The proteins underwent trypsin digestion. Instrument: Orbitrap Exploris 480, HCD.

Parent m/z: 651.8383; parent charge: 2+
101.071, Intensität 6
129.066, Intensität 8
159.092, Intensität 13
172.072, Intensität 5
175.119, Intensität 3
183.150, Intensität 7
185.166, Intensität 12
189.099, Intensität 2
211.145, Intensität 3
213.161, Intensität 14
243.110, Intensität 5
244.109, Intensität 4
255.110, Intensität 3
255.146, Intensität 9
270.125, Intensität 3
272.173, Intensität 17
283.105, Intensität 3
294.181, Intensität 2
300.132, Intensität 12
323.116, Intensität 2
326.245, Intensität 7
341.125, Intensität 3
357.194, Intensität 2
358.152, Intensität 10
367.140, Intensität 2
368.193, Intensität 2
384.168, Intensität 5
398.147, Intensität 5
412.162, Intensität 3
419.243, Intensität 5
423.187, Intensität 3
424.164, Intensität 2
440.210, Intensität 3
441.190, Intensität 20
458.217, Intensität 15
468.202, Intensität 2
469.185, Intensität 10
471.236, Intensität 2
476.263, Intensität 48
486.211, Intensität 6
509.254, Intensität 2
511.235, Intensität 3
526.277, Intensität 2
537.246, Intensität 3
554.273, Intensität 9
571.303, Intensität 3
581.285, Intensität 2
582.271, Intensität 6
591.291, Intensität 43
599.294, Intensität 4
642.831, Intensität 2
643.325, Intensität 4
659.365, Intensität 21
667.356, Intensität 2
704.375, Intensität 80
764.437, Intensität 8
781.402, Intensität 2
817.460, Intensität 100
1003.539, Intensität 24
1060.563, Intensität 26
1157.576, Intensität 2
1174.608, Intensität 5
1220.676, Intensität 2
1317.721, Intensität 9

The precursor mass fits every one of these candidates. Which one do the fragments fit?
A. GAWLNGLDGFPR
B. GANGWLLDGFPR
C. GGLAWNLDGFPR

B, peptide GANGWLLDGFPR. Matched b and y ions stand at 9 for A, 15 for B and 7 for C.

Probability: 99%
Ion assignments: 817.460 [y(7)]; 704.375 [y(6)]; 476.263 [y(4)]; 591.291 [y(5)]; 1060.563 [y(9)]; 1003.539 [y(8)]; 272.173 [y(2)]; 458.217 [a(5)]; 159.092 [immonium W]; 300.132 [b(4)]; 469.185 [b(5)-NH3]; 358.152 [internal NGW]; 255.146 [y(2)-NH3]; 129.066 [b(2)]; 582.271 [b(6)-NH3]; 101.071 [a(2)]; 486.211 [b(5)]; 419.243 [y(3)]; 1174.608 [y(10)]; 172.072 [internal NG]; 243.110 [b(3)]; 244.109 [internal GW]; 643.325 [prec-NH3^2]; 599.294 [b(6)]; 571.303 [a(6)]; 175.119 [y(1)]; 283.105 [b(4)-NH3]; 468.202 [b(5)-H2O]; 471.236 [internal NGWL]; 642.831 [prec-H2O^2]; 357.194 [internal GWL]; 581.285 [b(6)-H2O]; 1157.576 [y(10)-NH3]